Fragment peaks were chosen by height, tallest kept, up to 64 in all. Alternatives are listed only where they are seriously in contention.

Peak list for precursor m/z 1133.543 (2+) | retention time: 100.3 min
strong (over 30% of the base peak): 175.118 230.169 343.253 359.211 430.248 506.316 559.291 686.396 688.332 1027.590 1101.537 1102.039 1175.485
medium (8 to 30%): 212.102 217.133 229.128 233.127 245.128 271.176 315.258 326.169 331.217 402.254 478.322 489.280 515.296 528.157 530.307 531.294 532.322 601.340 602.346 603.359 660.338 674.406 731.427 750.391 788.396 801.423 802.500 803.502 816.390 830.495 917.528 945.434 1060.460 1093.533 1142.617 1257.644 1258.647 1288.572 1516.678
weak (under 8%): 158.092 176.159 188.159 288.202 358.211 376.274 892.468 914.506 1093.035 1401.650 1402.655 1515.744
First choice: (+229.16)-EAEEQEDDLLDM(+15.99)APFLR (prob. 99%)
Matched intensity: 73%
Bond coverage: 15 of 16
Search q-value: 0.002
Residues the ladder does not order: P14-F15
Peak assignments: y1-NH3 158.092 | y1 175.118 | cleaved tag 230.169 | y2-NH3 271.176 | y2 288.202 | a1 331.217 | internal PFL 358.211 | b1 359.211 | a2 402.254 | b2 430.248 | y4-NH3 515.296 | a3 531.294 | y4 532.322 | b3 559.291 | y5 603.359 | a4 660.338 | y6-CH4SO 686.396 | b4 688.332 | y6 750.391 | a5 788.396 | y7-CH4SO 801.423 | b5 816.390 | y8-CH4SO 914.506 | b6 945.434 | y9-CH4SO 1027.590 | b7 1060.460 | precursor-CH4SO(2+) 1101.537 | precursor-CH4SO(2+) 13C 1102.039 | y10-CH4SO 1142.617 | b8 1175.485 | y11-CH4SO 1257.644 | y11-CH4SO 13C 1258.647 | b9 1288.572 | b10 1401.650 | b10 13C 1402.655 | b11 1516.678

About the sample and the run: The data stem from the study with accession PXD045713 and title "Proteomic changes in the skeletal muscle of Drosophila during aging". Organism of origin: Drosophila melanogaster. Sample details: run type: fraction series; strain: w1118; material: thorax (skeletal muscle), male; mixed conditions: age 1 week and 8 weeks; fraction: 5. The enzyme used for digestion was trypsin. Tandem mass spectra were obtained on Orbitrap Fusion by means of HCD fragmentation.